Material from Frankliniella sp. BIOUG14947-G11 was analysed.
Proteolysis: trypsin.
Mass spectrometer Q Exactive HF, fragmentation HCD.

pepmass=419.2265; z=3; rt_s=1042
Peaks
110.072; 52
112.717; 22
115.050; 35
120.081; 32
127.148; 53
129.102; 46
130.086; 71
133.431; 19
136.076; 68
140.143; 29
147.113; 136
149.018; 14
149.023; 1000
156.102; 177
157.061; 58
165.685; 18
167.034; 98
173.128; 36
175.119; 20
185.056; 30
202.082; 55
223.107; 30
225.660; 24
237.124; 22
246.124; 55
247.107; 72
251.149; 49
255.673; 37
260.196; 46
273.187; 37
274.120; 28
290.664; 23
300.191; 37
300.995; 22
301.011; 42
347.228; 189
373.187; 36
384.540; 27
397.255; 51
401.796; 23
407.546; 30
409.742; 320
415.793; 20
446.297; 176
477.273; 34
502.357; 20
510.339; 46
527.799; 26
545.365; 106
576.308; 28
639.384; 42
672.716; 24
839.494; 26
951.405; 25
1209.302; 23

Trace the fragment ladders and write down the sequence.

Precursor m/z 419.2265 at 3+ works out to 1254.658 Da neutral mass.

Stepping through the y ions from the C-terminus, beginning from water plus a proton (19.018):
y1 147.113: +128.095 = K
y2 260.196: +113.083 = L/I
y3 397.255: +137.059 = H
y4 510.339: +113.084 = L/I
y5 639.384: +129.045 = E
y? 839.494: +200.110 = a gap consistent with L/I + S, or T + V
End of the y ladder to MH+: 416.17 = unidentified residues

Combined: {416.17}{200.110}ELHLK. These steps give only the mass of each gap. Mass does not tell L from I, so L stands for either.

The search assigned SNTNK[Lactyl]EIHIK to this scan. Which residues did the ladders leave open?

416.17 = SNTN (calculated 416.166)
200.110 = K[Lactyl] (calculated 200.116)
The peptide's calculated mass is 1254.657 Da.

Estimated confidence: 90%
Interpreted peaks: {"y_1": 147.113, "y_1-NH3": 130.086, "b_2": 202.082, "immonium H": 110.072, "y_3": 397.255, "y_4": 510.339, "y_1-H2O": 129.102, "y_2": 260.196, "y_5": 639.384, "y_4++": 255.673, "y_7++": 477.273, "b_2-NH3": 185.056, "y_9-NH3++": 576.308, "y_8++": 527.799, "y_6": 839.494}